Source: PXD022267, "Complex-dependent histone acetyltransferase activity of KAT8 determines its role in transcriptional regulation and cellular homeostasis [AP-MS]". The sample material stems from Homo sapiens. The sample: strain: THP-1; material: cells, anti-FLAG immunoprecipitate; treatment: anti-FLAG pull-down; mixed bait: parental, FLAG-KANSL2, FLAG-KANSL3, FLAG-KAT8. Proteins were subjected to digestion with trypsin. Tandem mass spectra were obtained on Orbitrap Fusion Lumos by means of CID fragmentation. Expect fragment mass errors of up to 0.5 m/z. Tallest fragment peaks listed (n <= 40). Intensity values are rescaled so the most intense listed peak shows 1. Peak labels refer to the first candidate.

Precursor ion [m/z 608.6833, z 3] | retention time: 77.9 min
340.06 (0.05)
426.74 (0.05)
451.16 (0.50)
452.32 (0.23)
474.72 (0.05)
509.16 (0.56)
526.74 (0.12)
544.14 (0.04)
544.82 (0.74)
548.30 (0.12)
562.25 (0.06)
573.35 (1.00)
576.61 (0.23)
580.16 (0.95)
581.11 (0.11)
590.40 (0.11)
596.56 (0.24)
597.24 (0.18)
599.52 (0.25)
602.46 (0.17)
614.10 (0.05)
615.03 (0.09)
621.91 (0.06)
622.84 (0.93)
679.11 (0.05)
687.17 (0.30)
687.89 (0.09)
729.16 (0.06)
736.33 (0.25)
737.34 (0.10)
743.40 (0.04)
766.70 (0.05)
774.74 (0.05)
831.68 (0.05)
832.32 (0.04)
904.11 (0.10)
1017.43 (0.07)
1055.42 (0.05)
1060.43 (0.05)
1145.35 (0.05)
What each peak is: 451.16 [y1+ +K[TMTpro]], 580.16 [y2+ +E], 340.06 [y3++ +V], 736.33 [y4+ +G], 548.30 [b2+ +[TMTpro]-DQ], 904.11 [b5+ +DQI], 1017.43 [b6+ +I], 509.16 [b6++], 544.82 [b7++ +A], 1145.35 [b8+ +G], 573.35 [b8++], 622.84 [b9++ +V], 687.17 [b10++ +E], 562.25 [y2-H2O+], 581.11 [y2+ 13C], 737.34 [y4+ 13C]
Peptide matches:
- [TMTpro]-DQDQIIAGVEK[TMTpro] - 0.99
Elemental formula: C67[13C]14H136N16[15N]4O26 | Precursor mass error: -0.3 ppm | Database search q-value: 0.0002 | Observed mass: 1823.028 Da | Order not shown by the fragments: D1-Q2, D3-I5